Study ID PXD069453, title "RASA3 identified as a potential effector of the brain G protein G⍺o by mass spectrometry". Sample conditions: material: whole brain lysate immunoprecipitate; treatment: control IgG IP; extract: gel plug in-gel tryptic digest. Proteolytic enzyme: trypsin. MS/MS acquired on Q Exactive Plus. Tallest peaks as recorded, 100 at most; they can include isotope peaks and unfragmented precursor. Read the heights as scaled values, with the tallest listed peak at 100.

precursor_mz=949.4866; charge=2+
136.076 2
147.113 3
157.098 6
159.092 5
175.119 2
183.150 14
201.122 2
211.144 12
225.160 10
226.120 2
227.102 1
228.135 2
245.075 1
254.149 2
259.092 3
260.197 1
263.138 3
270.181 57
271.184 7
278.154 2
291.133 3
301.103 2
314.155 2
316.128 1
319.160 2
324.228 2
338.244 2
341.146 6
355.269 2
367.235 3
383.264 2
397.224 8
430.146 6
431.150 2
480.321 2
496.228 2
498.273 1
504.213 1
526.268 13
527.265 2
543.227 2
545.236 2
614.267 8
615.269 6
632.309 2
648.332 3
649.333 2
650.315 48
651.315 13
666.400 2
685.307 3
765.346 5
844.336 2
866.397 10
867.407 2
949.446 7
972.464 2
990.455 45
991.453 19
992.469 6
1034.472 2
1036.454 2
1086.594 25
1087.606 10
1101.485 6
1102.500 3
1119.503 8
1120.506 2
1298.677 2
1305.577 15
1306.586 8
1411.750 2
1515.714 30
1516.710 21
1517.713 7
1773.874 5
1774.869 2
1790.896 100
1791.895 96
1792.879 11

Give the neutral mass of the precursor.
The value is 1896.959 Da, the product of (m/z − 1.00728) and 2.

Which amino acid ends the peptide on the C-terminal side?
K, that is, lysine.

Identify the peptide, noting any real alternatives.
GVILPIWEPQDPSFGDK, probability 99%

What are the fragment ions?
b3 = 270.181 | y6 = 650.315 | y9 = 990.455 | y13 = 1515.714 | y13 isotope = 1516.710 | y9 isotope = 991.453 | y11 = 1305.577 | int LP-CO = 183.150 | y6 isotope = 651.315 | int PIWE = 526.268 | int LP = 211.144 | y10 = 1119.503 | y11 isotope = 1306.586 | int PIW = 397.224 | y13 2nd isotope = 1517.713 | b3 isotope = 271.184 | b2 = 157.098 | int PQD = 341.146 | y10-H2O = 1101.485 | y7 = 765.346 | imm(W) = 159.092 | y1 = 147.113 | y10 isotope = 1120.506 | b4 = 383.264 | a4 = 355.269 | y3 = 319.160 | y6-H2O = 632.309 | b5 = 480.321 | int ILP = 324.228 | int PQ = 226.120 | int WE = 316.128 | int PSFGD = 504.213 | int EP = 227.102

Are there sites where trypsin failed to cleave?
No site was missed.

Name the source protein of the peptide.
Sodium/calcium exchanger 1 (Slc8a1, P70414), residues 55 to 71 (not unique: other genes encoding it, 1).